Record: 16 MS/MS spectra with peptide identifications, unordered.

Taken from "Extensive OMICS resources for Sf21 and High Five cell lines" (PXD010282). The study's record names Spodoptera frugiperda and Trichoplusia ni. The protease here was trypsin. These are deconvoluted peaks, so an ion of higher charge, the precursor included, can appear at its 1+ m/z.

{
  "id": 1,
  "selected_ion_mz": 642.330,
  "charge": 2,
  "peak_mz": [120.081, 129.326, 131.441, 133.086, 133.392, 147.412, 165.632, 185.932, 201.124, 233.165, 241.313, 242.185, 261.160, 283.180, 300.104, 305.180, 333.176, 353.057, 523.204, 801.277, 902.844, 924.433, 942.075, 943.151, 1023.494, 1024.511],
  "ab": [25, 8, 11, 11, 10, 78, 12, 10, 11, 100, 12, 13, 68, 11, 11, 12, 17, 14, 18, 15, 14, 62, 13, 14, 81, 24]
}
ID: LFVTDIFDADK
Estimated confidence: highly likely
Not ruled out: none in contention
Identified fragments:
immonium F 120.081
internal VT 201.124
a2+ 233.165
b2+ 261.160
y3+ 333.176
y8+ 924.433
y9+ 1023.494

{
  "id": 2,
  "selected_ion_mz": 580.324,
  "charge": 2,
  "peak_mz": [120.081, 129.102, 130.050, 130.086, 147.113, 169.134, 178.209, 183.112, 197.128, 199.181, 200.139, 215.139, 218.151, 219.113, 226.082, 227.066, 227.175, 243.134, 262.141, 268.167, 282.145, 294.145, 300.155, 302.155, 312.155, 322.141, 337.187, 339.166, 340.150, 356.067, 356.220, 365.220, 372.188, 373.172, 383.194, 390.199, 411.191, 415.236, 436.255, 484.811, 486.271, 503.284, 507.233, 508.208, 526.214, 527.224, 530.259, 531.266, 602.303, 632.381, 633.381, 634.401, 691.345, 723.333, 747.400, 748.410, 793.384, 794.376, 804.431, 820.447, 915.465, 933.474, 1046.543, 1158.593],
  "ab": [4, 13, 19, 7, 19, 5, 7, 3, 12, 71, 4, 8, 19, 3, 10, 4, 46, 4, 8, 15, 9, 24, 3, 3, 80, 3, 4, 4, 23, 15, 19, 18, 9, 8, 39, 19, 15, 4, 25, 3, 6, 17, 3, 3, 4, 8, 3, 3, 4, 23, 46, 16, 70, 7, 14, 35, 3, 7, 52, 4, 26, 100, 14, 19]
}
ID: LLELGMIQDK
Estimated confidence: almost certain
Not ruled out: none in contention
Identified fragments:
y1-H2O+ 129.102
y1-NH3+ 130.086
y1+ 147.113
a2+ 199.181
internal LE-CO 215.139
b2+ 227.175
internal LE 243.134
y2+ 262.141
internal ELG-H2O 282.145
internal ELG 300.155
internal LGM 302.155
b3+ 356.220
y3-H2O+ 372.188
y3-NH3+ 373.172
y3+ 390.199
internal LGMI 415.236
y4+ 503.284
y6+ 691.345
y7+ 804.431
y8-H2O+ 915.465
y8+ 933.474

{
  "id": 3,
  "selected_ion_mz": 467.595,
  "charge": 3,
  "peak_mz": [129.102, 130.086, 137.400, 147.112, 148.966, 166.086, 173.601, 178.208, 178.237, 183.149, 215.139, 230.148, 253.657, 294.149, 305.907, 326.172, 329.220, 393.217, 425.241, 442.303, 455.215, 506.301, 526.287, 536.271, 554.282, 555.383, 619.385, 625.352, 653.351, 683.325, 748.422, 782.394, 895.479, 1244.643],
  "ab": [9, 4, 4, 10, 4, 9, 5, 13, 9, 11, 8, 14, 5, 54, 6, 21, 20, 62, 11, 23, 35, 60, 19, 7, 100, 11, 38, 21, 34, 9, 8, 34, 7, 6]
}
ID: VPIDEVELLVM(ox)K
Estimated confidence: almost certain
Not ruled out: none in contention
Identified fragments:
y1-H2O+ 129.102
y1-NH3+ 130.086
y1+ 147.112
y2-CH4SO+ 230.148
y4++ 253.657
y2+ 294.149
internal PID 326.172
y3-CH4SO+ 329.220
y3+ 393.217
b4+ 425.241
y4-CH4SO+ 442.303
internal PIDE 455.215
y4+ 506.301
a5+ 526.287
b5-H2O+ 536.271
b5+ 554.282
y5-CH4SO+ 555.383
y5+ 619.385
a6+ 625.352
b6+ 653.351
internal PIDEVE 683.325
y6+ 748.422
b7+ 782.394
b8+ 895.479

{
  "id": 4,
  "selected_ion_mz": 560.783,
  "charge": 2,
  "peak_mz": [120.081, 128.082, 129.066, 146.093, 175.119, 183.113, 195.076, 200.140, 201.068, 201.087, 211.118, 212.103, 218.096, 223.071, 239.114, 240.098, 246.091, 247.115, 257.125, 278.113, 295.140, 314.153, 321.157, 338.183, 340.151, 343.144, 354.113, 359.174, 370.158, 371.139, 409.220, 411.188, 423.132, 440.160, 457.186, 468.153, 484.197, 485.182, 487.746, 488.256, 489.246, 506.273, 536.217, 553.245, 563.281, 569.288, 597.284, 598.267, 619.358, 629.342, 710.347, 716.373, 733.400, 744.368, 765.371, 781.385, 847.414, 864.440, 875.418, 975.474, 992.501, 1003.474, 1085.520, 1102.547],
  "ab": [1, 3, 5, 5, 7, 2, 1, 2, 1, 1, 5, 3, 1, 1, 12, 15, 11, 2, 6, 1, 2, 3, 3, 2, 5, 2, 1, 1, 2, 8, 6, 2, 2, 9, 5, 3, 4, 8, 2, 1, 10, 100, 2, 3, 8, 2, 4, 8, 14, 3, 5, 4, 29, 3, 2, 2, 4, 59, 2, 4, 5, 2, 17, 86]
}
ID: QQMNIPAYR
Estimated confidence: almost certain
Not ruled out: none in contention
Identified fragments:
y1+ 175.119
internal MN-CO 218.096
b2-H2O+ 239.114
b2-NH3+ 240.098
internal MN 246.091
b2+ 257.125
y2-NH3+ 321.157
y2+ 338.183
internal MNI 359.174
b3-H2O+ 370.158
b3-NH3+ 371.139
y3+ 409.220
b4-H2O+ 484.197
b4-NH3+ 485.182
y4-NH3+ 489.246
y4+ 506.273
b5-H2O+ 597.284
b5-NH3+ 598.267
y5+ 619.358
y6-NH3+ 716.373
y6+ 733.400
b7-H2O+ 765.371
y7-NH3+ 847.414
y7+ 864.440
y8-NH3+ 975.474
y8+ 992.501

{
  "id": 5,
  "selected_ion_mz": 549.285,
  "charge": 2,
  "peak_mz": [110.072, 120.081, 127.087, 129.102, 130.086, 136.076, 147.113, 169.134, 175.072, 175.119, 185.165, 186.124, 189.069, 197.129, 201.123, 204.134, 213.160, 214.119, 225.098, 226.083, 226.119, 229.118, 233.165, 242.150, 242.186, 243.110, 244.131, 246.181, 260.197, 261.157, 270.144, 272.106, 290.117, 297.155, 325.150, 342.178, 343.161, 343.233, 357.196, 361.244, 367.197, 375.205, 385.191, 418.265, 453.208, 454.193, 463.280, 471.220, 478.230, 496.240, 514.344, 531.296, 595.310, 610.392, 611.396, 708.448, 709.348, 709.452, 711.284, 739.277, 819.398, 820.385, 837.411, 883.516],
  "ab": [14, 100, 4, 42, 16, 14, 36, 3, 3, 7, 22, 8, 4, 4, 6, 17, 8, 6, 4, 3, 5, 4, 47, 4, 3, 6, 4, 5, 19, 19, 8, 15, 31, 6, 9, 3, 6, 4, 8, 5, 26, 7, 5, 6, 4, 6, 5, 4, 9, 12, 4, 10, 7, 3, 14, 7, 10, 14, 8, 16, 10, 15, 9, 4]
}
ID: FLQNVEYGK
Estimated confidence: almost certain
Not ruled out: none in contention
Identified fragments:
immonium F 120.081
y1-H2O+ 129.102
y1-NH3+ 130.086
immonium Y 136.076
y1+ 147.113
y2-H2O+ 186.124
internal VE-CO 201.123
y2+ 204.134
internal NV 214.119
internal VE 229.118
a2+ 233.165
internal LQ 242.150
internal QN 243.110
b2+ 261.157
internal NVE-H2O 325.150
internal QNV 342.178
internal NVE 343.161
y3+ 367.197
internal QNVE 471.220
y4-H2O+ 478.230
y4+ 496.240
y5+ 595.310
y6+ 709.348
y7-H2O+ 819.398
y7-NH3+ 820.385
y7+ 837.411

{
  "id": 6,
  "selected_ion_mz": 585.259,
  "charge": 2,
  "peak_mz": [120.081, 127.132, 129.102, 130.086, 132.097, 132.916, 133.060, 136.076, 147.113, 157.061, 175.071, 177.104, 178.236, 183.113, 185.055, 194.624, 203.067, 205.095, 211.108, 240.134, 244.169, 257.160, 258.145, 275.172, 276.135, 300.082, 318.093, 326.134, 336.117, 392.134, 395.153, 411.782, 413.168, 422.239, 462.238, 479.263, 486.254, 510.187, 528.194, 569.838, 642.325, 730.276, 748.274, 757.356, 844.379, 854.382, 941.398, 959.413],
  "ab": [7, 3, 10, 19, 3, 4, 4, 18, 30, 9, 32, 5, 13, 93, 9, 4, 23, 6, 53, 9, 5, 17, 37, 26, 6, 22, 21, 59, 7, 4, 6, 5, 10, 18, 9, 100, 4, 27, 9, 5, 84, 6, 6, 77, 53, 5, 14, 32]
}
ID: (pyro)-QVDSDYGFQK
Estimated confidence: almost certain
Not ruled out: none in contention
Identified fragments:
immonium F 120.081
y1-H2O+ 129.102
y1-NH3+ 130.086
immonium Y 136.076
y1+ 147.113
internal DS-CO 175.071
internal GF-CO 177.104
a2+ 183.113
internal DS-H2O 185.055
internal DS 203.067
internal GF 205.095
b2+ 211.108
y2-H2O+ 257.160
y2-NH3+ 258.145
y2+ 275.172
internal FQ 276.135
internal DSD-H2O 300.082
internal DSD 318.093
b3+ 326.134
internal DYG 336.117
b4-H2O+ 395.153
b4+ 413.168
y3+ 422.239
y4-NH3+ 462.238
y4+ 479.263
b5-H2O+ 510.187
b5+ 528.194
y5+ 642.325
b7-H2O+ 730.276
b7+ 748.274
y6+ 757.356
y7+ 844.379
y8-H2O+ 941.398
y8+ 959.413

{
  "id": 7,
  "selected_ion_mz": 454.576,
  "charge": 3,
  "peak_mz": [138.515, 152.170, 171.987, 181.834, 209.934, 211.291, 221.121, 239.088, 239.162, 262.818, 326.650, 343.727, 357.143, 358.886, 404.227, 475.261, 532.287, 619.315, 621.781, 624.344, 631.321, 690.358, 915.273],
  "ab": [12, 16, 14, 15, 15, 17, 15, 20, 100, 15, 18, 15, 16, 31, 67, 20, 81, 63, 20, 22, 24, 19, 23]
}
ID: IRDVSTASGAASAR
Estimated confidence: highly likely
Not ruled out: none in contention
Identified fragments:
y4+ 404.227
y5+ 475.261
y6+ 532.287
y7+ 619.315
y8+ 690.358

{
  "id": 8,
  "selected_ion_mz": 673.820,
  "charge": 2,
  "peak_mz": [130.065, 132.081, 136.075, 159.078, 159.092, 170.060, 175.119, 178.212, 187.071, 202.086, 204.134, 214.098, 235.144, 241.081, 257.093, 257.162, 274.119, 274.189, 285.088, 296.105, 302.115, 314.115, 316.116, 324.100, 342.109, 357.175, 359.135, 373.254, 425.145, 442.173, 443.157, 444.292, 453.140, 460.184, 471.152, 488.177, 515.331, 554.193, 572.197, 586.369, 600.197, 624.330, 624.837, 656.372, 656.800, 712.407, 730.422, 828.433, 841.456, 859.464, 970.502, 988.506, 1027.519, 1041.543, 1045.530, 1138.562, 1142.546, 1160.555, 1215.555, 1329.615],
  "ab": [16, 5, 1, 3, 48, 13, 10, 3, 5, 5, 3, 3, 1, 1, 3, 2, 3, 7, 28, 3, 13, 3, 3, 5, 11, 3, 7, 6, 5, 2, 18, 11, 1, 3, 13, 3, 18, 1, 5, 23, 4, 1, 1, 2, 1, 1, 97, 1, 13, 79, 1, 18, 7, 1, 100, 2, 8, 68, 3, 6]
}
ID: WDGEEGSAAAVVR
Estimated confidence: almost certain
Not ruled out: none in contention
Identified fragments:
internal SA 159.078
immonium W 159.092
y1+ 175.119
internal GE 187.071
y2-NH3+ 257.162
a2+ 274.119
y2+ 274.189
b2+ 302.115
internal GEE 316.116
b3+ 359.135
y3+ 373.254
y4+ 444.292
a4+ 460.184
b4+ 488.177
y5+ 515.331
y6+ 586.369
y7-NH3+ 656.372
y8-H2O+ 712.407
y8+ 730.422
y9-H2O+ 841.456
y9+ 859.464
y10-H2O+ 970.502
y10+ 988.506
y11-H2O+ 1027.519
y11+ 1045.530
y12-H2O+ 1142.546
y12+ 1160.555

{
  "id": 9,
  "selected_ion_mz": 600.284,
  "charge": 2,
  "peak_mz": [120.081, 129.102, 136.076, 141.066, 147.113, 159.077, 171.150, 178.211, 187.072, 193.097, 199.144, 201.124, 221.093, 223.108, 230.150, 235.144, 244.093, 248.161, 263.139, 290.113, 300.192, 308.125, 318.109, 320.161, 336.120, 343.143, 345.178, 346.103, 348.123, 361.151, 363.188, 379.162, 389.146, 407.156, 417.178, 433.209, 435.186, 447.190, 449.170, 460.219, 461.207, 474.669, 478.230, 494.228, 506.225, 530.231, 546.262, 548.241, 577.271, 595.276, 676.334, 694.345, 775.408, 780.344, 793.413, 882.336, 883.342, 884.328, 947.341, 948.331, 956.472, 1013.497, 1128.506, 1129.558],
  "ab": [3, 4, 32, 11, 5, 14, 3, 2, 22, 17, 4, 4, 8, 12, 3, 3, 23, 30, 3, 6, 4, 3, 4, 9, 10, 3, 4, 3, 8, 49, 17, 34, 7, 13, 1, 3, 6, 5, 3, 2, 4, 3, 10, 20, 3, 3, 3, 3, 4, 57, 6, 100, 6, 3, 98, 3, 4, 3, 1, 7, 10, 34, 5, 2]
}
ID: ADGYVVTMDTK
Estimated confidence: almost certain
Not ruled out: none in contention
Identified fragments:
y1-H2O+ 129.102
immonium Y 136.076
y1+ 147.113
a2+ 159.077
internal VV-CO 171.150
b2+ 187.072
internal GY-CO 193.097
internal VV 199.144
internal VT 201.124
internal GY 221.093
y2-H2O+ 230.150
internal YV-CO 235.144
b3+ 244.093
y2+ 248.161
internal YV 263.139
internal VVT 300.192
internal GYV 320.161
internal DGY 336.120
y3-H2O+ 345.178
internal TMD 348.123
y3+ 363.188
a4+ 379.162
b4-H2O+ 389.146
b4+ 407.156
internal DGYV 435.186
internal VTMD 447.190
internal TMDT 449.170
a5+ 478.230
y4+ 494.228
b5+ 506.225
y5-H2O+ 577.271
y5+ 595.276
y6-H2O+ 676.334
y6+ 694.345
y7-H2O+ 775.408
y7+ 793.413
y8+ 956.472
y9+ 1013.497

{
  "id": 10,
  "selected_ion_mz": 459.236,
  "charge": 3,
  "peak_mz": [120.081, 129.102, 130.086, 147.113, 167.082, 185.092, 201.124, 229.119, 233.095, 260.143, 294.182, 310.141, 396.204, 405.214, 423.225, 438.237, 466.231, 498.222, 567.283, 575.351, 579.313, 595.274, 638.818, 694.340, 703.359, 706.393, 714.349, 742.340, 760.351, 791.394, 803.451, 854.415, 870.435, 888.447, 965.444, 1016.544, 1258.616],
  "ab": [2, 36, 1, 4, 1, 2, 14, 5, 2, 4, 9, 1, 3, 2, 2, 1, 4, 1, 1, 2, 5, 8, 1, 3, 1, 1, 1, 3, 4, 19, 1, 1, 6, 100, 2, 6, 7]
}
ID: VEMKPPDGVEFK
Estimated confidence: almost certain
Not ruled out: none in contention
Identified fragments:
immonium F 120.081
y1-H2O+ 129.102
y1-NH3+ 130.086
y1+ 147.113
a2+ 201.124
b2+ 229.119
internal MK 260.143
y2+ 294.182
internal PPD 310.141
y7++ 396.204
y3-H2O+ 405.214
y3+ 423.225
internal KPPD 438.237
internal PPDGV 466.231
internal PDGVE 498.222
y5+ 579.313
internal PPDGVE 595.274
y11++ 638.818
y6+ 694.340
y7+ 791.394
b8+ 854.415
y8-H2O+ 870.435
y8+ 888.447
y9+ 1016.544
y11-H2O+ 1258.616

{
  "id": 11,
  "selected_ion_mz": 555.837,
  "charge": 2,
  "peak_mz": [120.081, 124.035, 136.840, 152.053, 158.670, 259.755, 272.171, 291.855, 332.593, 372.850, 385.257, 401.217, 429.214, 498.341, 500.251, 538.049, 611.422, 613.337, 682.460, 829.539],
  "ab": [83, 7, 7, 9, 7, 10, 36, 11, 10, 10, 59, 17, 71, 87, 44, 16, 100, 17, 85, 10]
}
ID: MASPIIILPR
Estimated confidence: highly likely
Not ruled out: none in contention
Identified fragments:
y2+ 272.171
y3+ 385.257
y4+ 498.341
b5+ 500.251
y5+ 611.422
b6+ 613.337

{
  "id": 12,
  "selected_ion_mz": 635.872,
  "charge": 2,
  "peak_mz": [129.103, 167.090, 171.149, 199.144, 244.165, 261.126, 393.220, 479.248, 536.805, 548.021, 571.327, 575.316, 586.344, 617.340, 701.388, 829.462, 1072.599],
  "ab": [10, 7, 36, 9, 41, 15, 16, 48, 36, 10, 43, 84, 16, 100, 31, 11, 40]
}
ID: VVSGVKPQSLEK
Estimated confidence: highly likely
Not ruled out: none in contention
Identified fragments:
y1-H2O+ 129.103
a2+ 171.149
b2+ 199.144
y10++ 536.805
y11++ 586.344
y6+ 701.388
y7+ 829.462
y10+ 1072.599

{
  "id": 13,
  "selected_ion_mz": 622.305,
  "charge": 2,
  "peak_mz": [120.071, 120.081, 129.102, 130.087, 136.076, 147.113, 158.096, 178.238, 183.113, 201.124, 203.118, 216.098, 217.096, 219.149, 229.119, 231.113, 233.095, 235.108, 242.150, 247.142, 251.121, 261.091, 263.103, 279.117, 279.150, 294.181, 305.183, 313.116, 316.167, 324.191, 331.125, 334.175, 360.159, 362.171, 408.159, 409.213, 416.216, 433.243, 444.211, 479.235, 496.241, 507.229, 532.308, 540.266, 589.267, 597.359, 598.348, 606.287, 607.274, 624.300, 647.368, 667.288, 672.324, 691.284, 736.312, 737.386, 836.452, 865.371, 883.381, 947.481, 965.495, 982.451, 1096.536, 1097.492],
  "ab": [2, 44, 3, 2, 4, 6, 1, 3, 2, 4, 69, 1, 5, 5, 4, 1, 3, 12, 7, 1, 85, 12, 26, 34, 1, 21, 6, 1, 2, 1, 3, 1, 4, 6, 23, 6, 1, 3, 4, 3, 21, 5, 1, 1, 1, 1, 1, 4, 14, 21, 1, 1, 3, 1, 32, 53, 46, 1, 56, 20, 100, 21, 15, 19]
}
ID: FMEVLQSDFK
Estimated confidence: almost certain
Not ruled out: none in contention
Identified fragments:
immonium F 120.081
y1-H2O+ 129.102
y1-NH3+ 130.087
y1+ 147.113
internal EV-CO 201.124
internal QS 216.098
internal EV 229.119
internal ME-CO 233.095
internal DF-CO 235.108
internal LQ 242.150
a2+ 251.121
internal ME 261.091
internal DF 263.103
b2+ 279.117
y2+ 294.181
internal QSD-H2O 313.116
internal QSD 331.125
internal MEV 360.159
b3+ 408.159
y3+ 409.213
internal LQSD 444.211
a4+ 479.235
y4+ 496.241
b4+ 507.229
y5-H2O+ 606.287
y5-NH3+ 607.274
y5+ 624.300
y6+ 737.386
y7+ 836.452
y8-H2O+ 947.481
y8+ 965.495
y9+ 1096.536
b9+ 1097.492

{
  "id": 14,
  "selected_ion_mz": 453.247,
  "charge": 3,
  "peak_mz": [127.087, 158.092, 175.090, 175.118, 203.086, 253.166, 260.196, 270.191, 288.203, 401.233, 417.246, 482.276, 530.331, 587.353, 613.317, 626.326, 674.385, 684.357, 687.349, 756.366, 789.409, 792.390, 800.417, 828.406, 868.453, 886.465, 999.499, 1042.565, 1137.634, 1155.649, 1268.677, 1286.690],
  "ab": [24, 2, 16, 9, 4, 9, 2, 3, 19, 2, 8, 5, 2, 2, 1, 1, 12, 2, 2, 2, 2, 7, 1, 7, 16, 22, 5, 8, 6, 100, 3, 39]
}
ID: AMLRPDSGLEIR
Estimated confidence: almost certain
Not ruled out: none in contention
Identified fragments:
y1-NH3+ 158.092
a2+ 175.090
y1+ 175.118
b2+ 203.086
y2-H2O+ 270.191
y2+ 288.203
internal MLR 401.233
y3+ 417.246
internal LRPD 482.276
y4+ 530.331
y5+ 587.353
y6+ 674.385
b6+ 684.357
y7+ 789.409
b8+ 828.406
y8-H2O+ 868.453
y8+ 886.465
y9+ 1042.565
y10-H2O+ 1137.634
y10+ 1155.649
y11-H2O+ 1268.677
y11+ 1286.690

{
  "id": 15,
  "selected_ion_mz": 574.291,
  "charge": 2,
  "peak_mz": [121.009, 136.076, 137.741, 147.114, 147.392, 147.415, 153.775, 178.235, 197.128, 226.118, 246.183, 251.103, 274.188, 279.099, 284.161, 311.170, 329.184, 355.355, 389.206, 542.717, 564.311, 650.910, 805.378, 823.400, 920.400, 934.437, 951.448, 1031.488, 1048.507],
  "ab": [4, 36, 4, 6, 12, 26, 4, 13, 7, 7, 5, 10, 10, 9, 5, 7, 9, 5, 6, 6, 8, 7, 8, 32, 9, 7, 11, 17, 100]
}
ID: VPQGSDAGFAAK
Estimated confidence: highly likely
Not ruled out: none in contention
Identified fragments:
y1+ 147.114
b2+ 197.128
internal PQ 226.118
y6+ 564.311
y9-H2O+ 805.378
y9+ 823.400
y10-NH3+ 934.437
y10+ 951.448
y11-NH3+ 1031.488
y11+ 1048.507

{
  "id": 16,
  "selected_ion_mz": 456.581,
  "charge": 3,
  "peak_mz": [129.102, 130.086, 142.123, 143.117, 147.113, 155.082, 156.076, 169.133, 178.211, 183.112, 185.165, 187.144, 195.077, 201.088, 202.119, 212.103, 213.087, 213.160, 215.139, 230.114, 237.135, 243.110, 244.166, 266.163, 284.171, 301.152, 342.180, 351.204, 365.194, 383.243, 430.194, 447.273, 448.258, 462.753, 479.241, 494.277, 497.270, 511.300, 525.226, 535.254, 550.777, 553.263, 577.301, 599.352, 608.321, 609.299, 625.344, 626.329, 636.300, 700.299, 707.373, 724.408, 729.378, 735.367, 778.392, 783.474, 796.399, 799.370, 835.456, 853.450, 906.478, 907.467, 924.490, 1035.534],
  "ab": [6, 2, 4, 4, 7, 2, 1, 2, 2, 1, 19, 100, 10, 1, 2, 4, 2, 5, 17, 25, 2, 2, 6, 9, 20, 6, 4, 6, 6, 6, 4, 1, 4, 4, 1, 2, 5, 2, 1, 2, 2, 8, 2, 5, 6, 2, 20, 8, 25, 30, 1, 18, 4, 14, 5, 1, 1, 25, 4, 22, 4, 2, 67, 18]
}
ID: TLTQAEVNQVHK
Estimated confidence: almost certain
Not ruled out: none in contention
Identified fragments:
y1-H2O+ 129.102
y1-NH3+ 130.086
y1+ 147.113
a2+ 187.144
internal AE 201.088
internal TQ-CO 202.119
internal TQ-H2O 212.103
b2+ 215.139
internal TQ 230.114
internal VH 237.135
internal NQ 243.110
y2-H2O+ 266.163
y2+ 284.171
internal TQA 301.152
internal VNQ 342.180
internal QVH 365.194
y3+ 383.243
internal TQAE 430.194
y8++ 462.753
y4-NH3+ 494.277
b5-H2O+ 497.270
y4+ 511.300
y10++ 577.301
y5-NH3+ 608.321
y5+ 625.344
y6-NH3+ 707.373
y6+ 724.408
y7-H2O+ 835.456
y7+ 853.450
y8-H2O+ 906.478
y8-NH3+ 907.467
y8+ 924.490
y9-NH3+ 1035.534